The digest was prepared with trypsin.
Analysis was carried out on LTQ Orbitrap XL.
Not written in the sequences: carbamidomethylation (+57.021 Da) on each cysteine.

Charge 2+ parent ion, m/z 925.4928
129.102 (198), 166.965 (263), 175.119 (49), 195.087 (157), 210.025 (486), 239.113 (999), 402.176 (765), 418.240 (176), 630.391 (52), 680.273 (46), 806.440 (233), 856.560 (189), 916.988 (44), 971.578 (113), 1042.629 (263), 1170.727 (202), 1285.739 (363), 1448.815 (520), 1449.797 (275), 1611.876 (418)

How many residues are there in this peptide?
It has 16 residues.

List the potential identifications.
{"THYYDKADLILVGVSR": 0.99}

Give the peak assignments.
y1	175.119
b2	239.113
b3	402.176
y4	418.240
y6	630.391
b5	680.273
y14 2+	806.440
y8	856.560
precursor-NH3 2+	916.988
y9	971.578
y10	1042.629
y11	1170.727
y12	1285.739
y13	1448.815
y14	1611.876

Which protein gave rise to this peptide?
Putative phosphoenolpyruvate synthase regulatory protein (PP_2081, Q88L54), residues 140 to 155.

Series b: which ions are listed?
b2, b3 and b5.